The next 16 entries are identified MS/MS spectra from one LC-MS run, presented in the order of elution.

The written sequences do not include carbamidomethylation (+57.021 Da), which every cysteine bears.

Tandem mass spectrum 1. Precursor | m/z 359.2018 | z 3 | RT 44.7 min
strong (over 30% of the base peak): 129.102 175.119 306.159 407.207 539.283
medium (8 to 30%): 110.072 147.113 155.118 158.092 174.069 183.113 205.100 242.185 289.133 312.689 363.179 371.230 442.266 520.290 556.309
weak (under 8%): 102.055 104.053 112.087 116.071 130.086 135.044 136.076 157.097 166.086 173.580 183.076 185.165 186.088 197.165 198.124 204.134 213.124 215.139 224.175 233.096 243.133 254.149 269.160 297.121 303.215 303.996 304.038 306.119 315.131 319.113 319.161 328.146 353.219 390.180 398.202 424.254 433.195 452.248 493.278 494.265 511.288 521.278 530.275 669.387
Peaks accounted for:
y1: 175.119
y2: 306.159
y3: 407.207
y4: 520.290
b2: 242.185
b3: 371.230
b4: 442.266
b5: 556.309
b6: 669.387
y1-NH3: 158.092
y2-NH3: 289.133
y3-NH3: 390.180
b2-H2O: 224.175
b3-H2O: 353.219
b4-H2O: 424.254
b4-NH3++: 213.124
b5-NH3: 539.283
int(AN): 186.088
int(TM-CO): 205.100
int(IT): 215.139
int(TM): 233.096
int(LE): 243.133
int(EAN-H2O): 297.121
int(EAN): 315.131
E immonium: 102.055
M immonium: 104.053
R-NH3 immonium: 112.087
Sequences that fit: {"KLEANITMR": "firm"}
Calculated mass: 1074.5856 Da
Intensity explained: 63%
Precursor neutral mass: 1074.584 Da
Stretches of unproven order: K1-L2

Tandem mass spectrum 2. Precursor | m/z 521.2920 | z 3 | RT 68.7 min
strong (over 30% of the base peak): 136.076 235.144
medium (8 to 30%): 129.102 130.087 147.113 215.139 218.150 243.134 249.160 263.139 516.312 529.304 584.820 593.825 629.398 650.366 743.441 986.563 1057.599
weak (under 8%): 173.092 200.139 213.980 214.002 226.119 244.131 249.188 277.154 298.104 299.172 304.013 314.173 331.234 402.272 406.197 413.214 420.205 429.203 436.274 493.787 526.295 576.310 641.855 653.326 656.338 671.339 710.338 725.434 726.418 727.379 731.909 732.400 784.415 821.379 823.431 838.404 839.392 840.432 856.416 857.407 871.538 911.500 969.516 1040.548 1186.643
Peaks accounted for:
y1: 147.113
y2: 218.150
y3: 331.234
y4: 402.272
y5: 516.312
y6: 629.398
y7: 743.441
y8: 871.538
y8++: 436.274
y9: 986.563
y9++: 493.787
y10: 1057.599
y10++: 529.304
y11: 1186.643
y11++: 593.825
y12++: 650.366
b2: 263.139
y1-H2O: 129.102
y1-NH3: 130.087
y2-H2O: 200.139
y7-NH3: 726.418
y11-H2O++: 584.820
y12-NH3++: 641.855
a2: 235.144
int(IE-CO): 215.139
int(IE): 243.134
int(DK): 244.131
int(YI-CO): 249.160
int(YI): 277.154
int(LNA): 299.172
int(IEA): 314.173
int(YIE): 406.197
int(NLNA): 413.214
Y immonium: 136.076
Sequences that fit: {"VYIEADKNLNALAK": "firm"}
Calculated mass: 1560.8512 Da
Intensity explained: 86%
Precursor neutral mass: 1560.854 Da
Stretches of unproven order: V1-Y2

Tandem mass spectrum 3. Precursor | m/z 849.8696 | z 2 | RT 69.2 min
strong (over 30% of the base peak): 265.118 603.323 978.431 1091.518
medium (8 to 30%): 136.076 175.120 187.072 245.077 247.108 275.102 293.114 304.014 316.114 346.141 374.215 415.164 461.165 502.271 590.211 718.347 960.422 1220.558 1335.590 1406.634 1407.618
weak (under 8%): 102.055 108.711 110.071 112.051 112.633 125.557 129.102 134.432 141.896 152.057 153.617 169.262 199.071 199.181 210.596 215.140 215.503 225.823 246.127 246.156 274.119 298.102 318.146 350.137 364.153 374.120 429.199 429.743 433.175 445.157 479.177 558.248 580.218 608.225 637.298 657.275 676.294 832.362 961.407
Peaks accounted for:
y1: 175.120
y2: 246.156
y3: 374.215
y4: 502.271
y5: 603.323
y6: 718.347
y8: 978.431
y9: 1091.518
y10: 1220.558
y11: 1335.590
y12: 1406.634
b2: 293.114
b3: 364.153
b4: 479.177
b5: 608.225
y7-NH3: 832.362
y8-H2O: 960.422
y8-NH3: 961.407
b2-H2O: 275.102
b3-H2O: 346.141
b4-H2O: 461.165
b5-H2O: 590.211
a1: 102.055
a2: 265.118
int(AD): 187.072
int(DE): 245.077
int(ADE-H2O): 298.102
int(ADE): 316.114
int(YAD): 350.137
int(ADEI): 429.199
Y immonium: 136.076
Sequences that fit: {"EYADEIEMDTQQAR": "firm"}
Calculated mass: 1697.7203 Da
Intensity explained: 79%
Precursor neutral mass: 1697.725 Da
Stretches of unproven order: E1-Y2, E7-M8

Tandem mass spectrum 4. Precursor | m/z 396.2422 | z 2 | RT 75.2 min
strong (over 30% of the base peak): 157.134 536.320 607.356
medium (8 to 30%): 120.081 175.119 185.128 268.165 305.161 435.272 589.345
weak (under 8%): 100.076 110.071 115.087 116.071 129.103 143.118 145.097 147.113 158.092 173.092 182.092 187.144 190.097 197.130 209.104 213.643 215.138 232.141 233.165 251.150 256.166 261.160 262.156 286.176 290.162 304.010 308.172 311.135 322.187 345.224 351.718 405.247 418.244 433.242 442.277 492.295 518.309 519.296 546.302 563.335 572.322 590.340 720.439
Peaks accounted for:
y1: 175.119
y2: 322.187
y3: 435.272
y4: 536.320
y5: 607.356
y6: 720.439
b2: 185.128
b3: 256.166
y1-NH3: 158.092
y2-NH3: 305.161
y3-NH3: 418.244
y4-H2O: 518.309
y4-NH3: 519.296
y5-H2O: 589.345
y6-H2O++: 351.718
a2: 157.134
int(AT-CO): 145.097
int(AT): 173.092
int(TL-CO): 187.144
int(TL-H2O): 197.130
int(TL): 215.138
int(LF-CO): 233.165
int(LF): 261.160
int(LAT-H2O): 268.165
int(LAT): 286.176
int(ATLF): 433.242
F immonium: 120.081
Sequences that fit: {"ALATLFR": "firm"}
Calculated mass: 790.4701 Da
Intensity explained: 87%
Precursor neutral mass: 790.470 Da
Stretches of unproven order: none

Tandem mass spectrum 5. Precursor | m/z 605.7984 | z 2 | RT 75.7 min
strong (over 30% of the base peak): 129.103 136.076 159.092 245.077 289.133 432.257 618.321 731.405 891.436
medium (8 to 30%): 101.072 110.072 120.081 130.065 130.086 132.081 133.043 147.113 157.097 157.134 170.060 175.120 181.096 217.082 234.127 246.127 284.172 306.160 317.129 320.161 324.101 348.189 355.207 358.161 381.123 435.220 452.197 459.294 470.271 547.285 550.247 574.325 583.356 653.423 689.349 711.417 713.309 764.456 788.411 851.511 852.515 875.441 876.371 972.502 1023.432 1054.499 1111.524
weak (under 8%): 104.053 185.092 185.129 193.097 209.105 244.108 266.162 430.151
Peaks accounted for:
y1: 175.120
y4: 432.257
y5: 547.285
y6: 618.321
y7: 731.405
y8: 891.436
y9: 1054.499
y10: 1111.524
b2: 157.097
b3: 320.161
a2: 129.103
int(GYC): 381.123
C(cam) immonium: 133.043
Y immonium: 136.076
Sequences that fit: {"VGYCIADSLGR": "firm"}
Calculated mass: 1209.5812 Da
Intensity explained: 41%
Precursor neutral mass: 1209.582 Da
Stretches of unproven order: S8-G10
Likely interfering peptide: WFYYDSSNK (2+), giving y1 147.113, y3 348.189, y4 435.220, y5 550.247, y6 713.309, y7 876.371

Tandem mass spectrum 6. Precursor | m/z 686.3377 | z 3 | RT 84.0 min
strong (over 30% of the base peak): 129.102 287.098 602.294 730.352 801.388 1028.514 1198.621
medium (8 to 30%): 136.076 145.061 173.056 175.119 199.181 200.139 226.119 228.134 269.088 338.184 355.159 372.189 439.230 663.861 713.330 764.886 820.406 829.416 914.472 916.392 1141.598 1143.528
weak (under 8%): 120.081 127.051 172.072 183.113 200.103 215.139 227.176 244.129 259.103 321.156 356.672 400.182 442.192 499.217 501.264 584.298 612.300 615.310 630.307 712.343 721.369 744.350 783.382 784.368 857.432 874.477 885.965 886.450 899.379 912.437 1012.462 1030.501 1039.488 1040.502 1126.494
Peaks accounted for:
y1: 175.119
y2: 338.184
y3: 439.230
y4: 602.294
y5: 730.352
y6: 801.388
y7: 914.472
y8: 1028.514
y9: 1141.598
y10: 1198.621
y11++: 663.861
y12++: 721.369
y13++: 764.886
y14++: 829.416
b2: 173.056
b3: 287.098
b4: 400.182
b9: 916.392
b11: 1143.528
y2-NH3: 321.156
y5-H2O: 712.343
y5-NH3: 713.330
y5-H2O++: 356.672
y6-H2O: 783.382
y6-NH3: 784.368
y14-H2O++: 820.406
b3-H2O: 269.088
b9-NH3: 899.379
b10-NH3: 1012.462
b11-NH3: 1126.494
a2: 145.061
a3: 259.103
a4: 372.189
int(GN): 172.072
int(AQ): 200.103
int(NI-CO): 200.139
int(NI): 228.134
int(DK): 244.129
Y immonium: 136.076
Sequences that fit: {"DGNIESDKGINIAQYTYR": "firm"}
Calculated mass: 2055.9861 Da
Intensity explained: 80%
Precursor neutral mass: 2055.991 Da
Stretches of unproven order: D1-G2

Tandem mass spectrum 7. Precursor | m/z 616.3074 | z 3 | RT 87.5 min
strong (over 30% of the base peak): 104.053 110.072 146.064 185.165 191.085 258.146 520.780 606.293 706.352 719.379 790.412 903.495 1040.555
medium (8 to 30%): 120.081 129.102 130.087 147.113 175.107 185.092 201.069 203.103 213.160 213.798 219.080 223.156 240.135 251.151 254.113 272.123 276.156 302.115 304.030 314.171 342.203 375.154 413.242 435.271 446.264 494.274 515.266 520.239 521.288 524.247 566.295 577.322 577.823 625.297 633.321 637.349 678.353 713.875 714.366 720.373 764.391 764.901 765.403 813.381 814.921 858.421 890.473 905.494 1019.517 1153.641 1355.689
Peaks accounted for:
y1: 147.113
y2: 276.156
y4: 446.264
y5: 606.293
y6: 719.379
y7: 790.412
y8: 903.495
y9: 1040.555
y9++: 520.780
y10: 1153.641
y10++: 577.322
y12: 1355.689
y12++: 678.353
y13++: 713.875
y14++: 764.391
y15++: 814.921
b2: 219.080
y1-H2O: 129.102
y1-NH3: 130.087
y2-H2O: 258.146
b2-H2O: 201.069
b3-H2O: 302.115
a2: 191.085
int(TT-CO): 175.107
int(TT-H2O): 185.092
int(TT): 203.103
int(IH-CO): 223.156
int(IH): 251.151
int(TASD): 375.154
int(IHIA): 435.271
M immonium: 104.053
H immonium: 110.072
y10++ isotope: 577.823
Sequences that fit: {"MSTTASDIHIAICGIEK": "firm"}
Calculated mass: 1845.8965 Da
Intensity explained: 60%
Precursor neutral mass: 1845.900 Da
Stretches of unproven order: M1-S2, S6-D7, G14-I15

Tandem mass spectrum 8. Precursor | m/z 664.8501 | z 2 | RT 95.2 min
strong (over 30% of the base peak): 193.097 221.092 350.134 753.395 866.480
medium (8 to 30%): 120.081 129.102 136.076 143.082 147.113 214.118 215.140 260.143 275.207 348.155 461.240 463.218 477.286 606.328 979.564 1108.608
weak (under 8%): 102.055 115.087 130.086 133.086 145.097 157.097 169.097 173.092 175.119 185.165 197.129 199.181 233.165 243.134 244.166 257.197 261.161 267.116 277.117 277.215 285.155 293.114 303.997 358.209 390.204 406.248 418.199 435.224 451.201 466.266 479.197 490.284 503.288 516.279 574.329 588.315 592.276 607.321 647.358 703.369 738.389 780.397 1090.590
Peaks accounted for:
y1: 147.113
y2: 275.207
y3: 406.248
y4: 477.286
y5: 606.328
y6: 753.395
y7: 866.480
y8: 979.564
y8++: 490.284
y9: 1108.608
b2: 221.092
b3: 350.134
b4: 463.218
y1-H2O: 129.102
y1-NH3: 130.086
y2-H2O: 257.197
y5-H2O: 588.315
y9-H2O: 1090.590
a2: 193.097
a4: 435.224
int(EI-CO): 215.140
int(IF-CO): 233.165
int(EI): 243.134
int(MK): 260.143
int(IF): 261.161
int(FE): 277.117
int(YE): 293.114
int(FEA): 348.155
int(IFE): 390.204
int(IFEA): 461.240
int(FEAM): 479.197
int(EIIF): 503.288
E immonium: 102.055
F immonium: 120.081
Y immonium: 136.076
Sequences that fit: {"GYEIIFEAMKK": "firm"}
Calculated mass: 1327.6846 Da
Intensity explained: 82%
Precursor neutral mass: 1327.686 Da
Stretches of unproven order: G1-Y2

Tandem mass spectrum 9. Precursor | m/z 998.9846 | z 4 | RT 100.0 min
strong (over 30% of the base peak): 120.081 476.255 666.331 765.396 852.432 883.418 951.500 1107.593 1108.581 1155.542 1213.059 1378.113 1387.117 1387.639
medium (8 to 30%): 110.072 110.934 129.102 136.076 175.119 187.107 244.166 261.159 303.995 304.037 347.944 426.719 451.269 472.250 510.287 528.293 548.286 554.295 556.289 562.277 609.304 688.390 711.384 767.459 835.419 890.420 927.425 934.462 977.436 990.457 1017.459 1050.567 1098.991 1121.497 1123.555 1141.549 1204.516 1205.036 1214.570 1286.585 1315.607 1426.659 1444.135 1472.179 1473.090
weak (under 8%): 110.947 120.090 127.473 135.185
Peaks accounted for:
y2: 244.166
y4: 472.250
y5: 609.304
y6: 666.331
y7: 765.396
y8: 852.432
y8++: 426.719
y9: 951.500
y9++: 476.255
y10: 1050.567
y11: 1107.593
y11++: 554.295
y15++: 711.384
y26++: 1426.659
b5: 556.289
b9: 927.425
b11: 1141.549
b18++: 1017.459
b19++: 1098.991
b20++: 1155.542
b21++: 1213.059
b22++: 1286.585
b25++: 1387.117
b27++: 1472.179
y1-H2O: 129.102
y8-NH3: 835.419
y9-NH3: 934.462
b11-H2O: 1123.555
b11-H2O++: 562.277
b25-H2O++: 1378.113
a5: 528.293
int(VS): 187.107
int(RDYI): 548.286
H immonium: 110.072
F immonium: 120.081
Y immonium: 136.076
Sequences that fit: {"VAFTHGENATLYDTQNRDYIDFGSGIGVVSVGHNNPK": "firm"}
Calculated mass: 3991.9089 Da
Intensity explained: 70%
Precursor neutral mass: 3991.909 Da
Stretches of unproven order: V1-H5, G6-A9, T10-L11, Y12-D18, G23-G25, P36-K37

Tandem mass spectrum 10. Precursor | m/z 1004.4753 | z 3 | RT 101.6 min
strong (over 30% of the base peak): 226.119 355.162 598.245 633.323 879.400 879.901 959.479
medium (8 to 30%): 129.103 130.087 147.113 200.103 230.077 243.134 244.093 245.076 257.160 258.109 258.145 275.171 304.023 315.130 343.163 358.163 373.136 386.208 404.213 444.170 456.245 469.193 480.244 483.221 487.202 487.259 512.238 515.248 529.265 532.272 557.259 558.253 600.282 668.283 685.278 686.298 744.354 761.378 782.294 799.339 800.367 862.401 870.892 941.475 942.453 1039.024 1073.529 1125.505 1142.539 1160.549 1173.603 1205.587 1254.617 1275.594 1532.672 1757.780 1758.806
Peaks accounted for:
y1: 147.113
y2: 275.171
y3: 404.213
y4: 532.272
y5: 633.323
y6: 761.378
y8: 959.479
y8++: 480.244
y9: 1073.529
y10: 1160.549
y11: 1275.594
y13: 1532.672
y15: 1757.780
y15++: 879.400
b2: 200.103
b3: 315.130
b4: 444.170
b5: 557.259
b6: 686.298
b11: 1254.617
y1-H2O: 129.103
y1-NH3: 130.087
y2-H2O: 257.160
y2-NH3: 258.145
y3-H2O: 386.208
y4-NH3: 515.248
y6-NH3: 744.354
y8-H2O: 941.475
y8-NH3: 942.453
y10-H2O: 1142.539
y15-NH3++: 870.892
b6-H2O: 668.283
a5: 529.265
int(PQ): 226.119
int(DN): 230.077
int(EI): 243.134
int(QD): 244.093
int(DE): 245.076
int(QE): 258.109
int(LDN): 343.163
int(PQE): 355.162
int(DEI): 358.163
int(QDE): 373.136
int(ILDN): 456.245
int(PQEQ): 483.221
int(DEIE): 487.202
int(PQEQD): 598.245
int(PQEQDS): 685.278
y15++ isotope: 879.901
Sequences that fit: {"AQDEIEILDNIPQEQDSNPTQTQEQK": "firm"}
Calculated mass: 3010.4003 Da
Intensity explained: 83%
Precursor neutral mass: 3010.404 Da
Stretches of unproven order: A1-Q2, I7-I11, P12-Q13, E14-Q15, P19-T20

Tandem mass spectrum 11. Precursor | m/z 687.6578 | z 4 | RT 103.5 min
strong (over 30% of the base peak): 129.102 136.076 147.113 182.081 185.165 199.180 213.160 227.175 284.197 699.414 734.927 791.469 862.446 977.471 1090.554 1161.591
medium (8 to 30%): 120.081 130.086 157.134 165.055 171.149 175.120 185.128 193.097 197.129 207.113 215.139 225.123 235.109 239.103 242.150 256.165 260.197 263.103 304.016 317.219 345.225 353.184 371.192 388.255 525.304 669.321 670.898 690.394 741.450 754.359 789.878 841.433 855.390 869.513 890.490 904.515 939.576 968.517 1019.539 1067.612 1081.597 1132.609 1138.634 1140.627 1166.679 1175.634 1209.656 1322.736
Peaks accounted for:
y1: 147.113
y2: 260.197
y3: 317.219
y4: 388.255
y13++: 670.898
y14++: 699.414
y15++: 734.927
y16++: 791.469
y18++: 869.513
y24++: 1140.627
b2: 227.175
b11: 1067.612
b12: 1166.679
y1-H2O: 129.102
y1-NH3: 130.086
b11-H2O++: 525.304
a2: 199.180
int(IAG): 242.150
int(VIA): 284.197
int(ELAG): 371.192
Sequences that fit: {"ILLKPASEGTGVIAGGSTRPVIELAGIK": "good"}
Calculated mass: 2746.5957 Da
Intensity explained: 39%
Precursor neutral mass: 2746.602 Da
Stretches of unproven order: L3-K4, P5-T10, G16-L24
Likely interfering peptide: VVGVDYPIVGDLK (2+), giving b3 256.165, y7 741.450, y8 904.515, y9 1019.539, y11 1175.634

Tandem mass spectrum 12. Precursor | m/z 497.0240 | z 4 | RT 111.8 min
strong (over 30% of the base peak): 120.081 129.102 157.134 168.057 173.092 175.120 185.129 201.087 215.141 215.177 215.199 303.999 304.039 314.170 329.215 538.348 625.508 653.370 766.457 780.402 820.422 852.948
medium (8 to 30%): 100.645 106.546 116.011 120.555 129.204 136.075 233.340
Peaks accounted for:
y1: 175.120
y4: 538.348
y5: 653.370
y6: 766.457
b2: 185.129
b3: 314.170
a2: 157.134
F immonium: 120.081
Sequences that fit: {"IAEILSSFDDKIDLLHR": "good"}
Calculated mass: 1984.0629 Da
Intensity explained: 37%
Precursor neutral mass: 1984.067 Da
Stretches of unproven order: I1-A2, I4-K11, L14-H16

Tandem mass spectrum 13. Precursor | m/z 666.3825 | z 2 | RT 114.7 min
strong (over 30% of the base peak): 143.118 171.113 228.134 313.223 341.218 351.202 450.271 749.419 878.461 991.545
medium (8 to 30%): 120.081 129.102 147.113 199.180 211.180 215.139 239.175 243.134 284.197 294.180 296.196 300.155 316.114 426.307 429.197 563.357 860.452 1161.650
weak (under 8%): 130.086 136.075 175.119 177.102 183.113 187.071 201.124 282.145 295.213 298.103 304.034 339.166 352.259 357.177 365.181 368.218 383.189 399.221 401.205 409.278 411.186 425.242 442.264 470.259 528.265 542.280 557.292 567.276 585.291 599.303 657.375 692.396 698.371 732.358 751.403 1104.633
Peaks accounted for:
y1: 147.113
y2: 294.180
y3: 351.202
y4: 450.271
y5: 563.357
y6: 692.396
y7: 749.419
y8: 878.461
y9: 991.545
y10: 1104.633
y11: 1161.650
b2: 171.113
b3: 228.134
b4: 341.218
y1-H2O: 129.102
y1-NH3: 130.086
y8-H2O: 860.452
b8-H2O: 751.403
a2: 143.118
a4: 313.223
precursor-H2O++: 657.375
int(EG): 187.071
int(IE-CO): 215.139
int(IE): 243.134
int(IEG-H2O): 282.145
int(LGL): 284.197
int(EGE-H2O): 298.103
int(IEG): 300.155
int(EGE): 316.114
int(GEIV): 399.221
int(IEGE): 429.197
F immonium: 120.081
Sequences that fit: {"GLGLIEGEIVGFK": "firm"}
Calculated mass: 1330.7497 Da
Intensity explained: 83%
Precursor neutral mass: 1330.750 Da
Stretches of unproven order: G1-L2

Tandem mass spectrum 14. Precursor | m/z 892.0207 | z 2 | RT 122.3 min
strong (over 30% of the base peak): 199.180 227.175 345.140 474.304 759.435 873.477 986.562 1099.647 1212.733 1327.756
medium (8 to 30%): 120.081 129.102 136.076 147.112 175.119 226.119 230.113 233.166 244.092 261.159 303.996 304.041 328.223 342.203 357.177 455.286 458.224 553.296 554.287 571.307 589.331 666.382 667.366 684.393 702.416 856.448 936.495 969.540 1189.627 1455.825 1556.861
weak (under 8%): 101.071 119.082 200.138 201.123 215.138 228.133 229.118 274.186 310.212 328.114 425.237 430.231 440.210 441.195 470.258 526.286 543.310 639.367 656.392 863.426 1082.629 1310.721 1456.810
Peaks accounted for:
y1: 175.119
y2: 274.186
y4: 474.304
y5: 589.331
y6: 702.416
y7: 759.435
y8: 873.477
y9: 986.562
y10: 1099.647
y11: 1212.733
y12: 1327.756
y13: 1455.825
y14: 1556.861
b2: 227.175
b3: 328.223
b5: 571.307
b6: 684.393
y8-NH3: 856.448
y9-NH3: 969.540
y10-NH3: 1082.629
y12-NH3: 1310.721
b3-H2O: 310.212
b5-H2O: 553.296
b5-NH3: 554.287
b6-H2O: 666.382
b6-NH3: 667.366
a2: 199.180
a5: 543.310
int(LN-CO): 200.138
int(SI): 201.123
int(IT): 215.138
int(LN): 228.133
int(DL): 229.118
int(TQ): 230.113
int(QD): 244.092
int(DLL): 342.203
int(TQD): 345.140
int(QDL): 357.177
int(DLLL): 455.286
int(ITQD): 458.224
int(QDLL): 470.258
Q immonium: 101.071
Sequences that fit: {"IITQDLLLNGLDSIVR": "firm"}
Calculated mass: 1782.0251 Da
Intensity explained: 83%
Precursor neutral mass: 1782.027 Da
Stretches of unproven order: S13-I14

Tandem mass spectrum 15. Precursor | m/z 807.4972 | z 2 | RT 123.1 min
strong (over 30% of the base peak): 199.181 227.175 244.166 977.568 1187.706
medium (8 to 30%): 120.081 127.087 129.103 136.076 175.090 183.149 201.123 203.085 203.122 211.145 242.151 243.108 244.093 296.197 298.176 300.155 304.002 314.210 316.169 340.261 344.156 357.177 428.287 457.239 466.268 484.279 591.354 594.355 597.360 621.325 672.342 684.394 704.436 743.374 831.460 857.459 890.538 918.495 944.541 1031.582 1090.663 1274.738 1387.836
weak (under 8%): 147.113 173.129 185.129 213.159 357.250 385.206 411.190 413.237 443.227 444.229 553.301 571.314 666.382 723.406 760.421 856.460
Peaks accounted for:
y1: 147.113
y2: 244.166
y3: 357.250
y4: 428.287
y5: 591.354
y6: 704.436
y8: 890.538
y9: 977.568
y10: 1090.663
y11: 1187.706
y11++: 594.355
y12: 1274.738
y13: 1387.836
b2: 227.175
b3: 340.261
y1-H2O: 129.103
a2: 199.181
int(IS-CO): 173.129
int(PI-CO): 183.149
int(AL): 185.129
int(IS): 201.123
int(PI): 211.145
int(VL): 213.159
int(LIS-H2O): 296.197
int(ISP): 298.176
int(LIS): 314.210
int(SPIS): 385.206
int(PISSV): 484.279
int(PISSVL): 597.360
Y immonium: 136.076
Sequences that fit: {"ILISPISSVLYALPK": "firm"}
Calculated mass: 1612.9804 Da
Intensity explained: 63%
Precursor neutral mass: 1612.980 Da
Stretches of unproven order: S8-V9

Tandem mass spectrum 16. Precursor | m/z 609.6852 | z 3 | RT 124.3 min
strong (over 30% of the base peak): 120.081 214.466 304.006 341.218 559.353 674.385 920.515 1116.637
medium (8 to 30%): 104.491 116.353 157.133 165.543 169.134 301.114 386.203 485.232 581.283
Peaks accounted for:
y5: 559.353
y6: 674.385
y8: 920.515
y10: 1116.637
b5: 485.232
a2: 157.133
int(GEN): 301.114
int(NLI): 341.218
F immonium: 120.081
Sequences that fit: {"AIGENLIPVFVDTGLLR": "good"}
Calculated mass: 1826.0302 Da
Intensity explained: 64%
Precursor neutral mass: 1826.034 Da
Stretches of unproven order: A1-N5, P8-V9, F10-V11, T13-R17

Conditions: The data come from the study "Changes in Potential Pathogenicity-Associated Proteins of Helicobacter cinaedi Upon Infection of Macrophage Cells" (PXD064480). Sample from Helicobacter cinaedi CCUG 18818 = ATCC BAA-847. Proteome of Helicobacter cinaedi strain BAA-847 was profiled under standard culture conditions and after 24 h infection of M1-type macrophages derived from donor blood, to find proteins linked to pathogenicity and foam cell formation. Experimental condition: strain: ATCC BAA-847. Peptides were produced with trypsin as the protease. Instrument for these spectra: Q Exactive HF.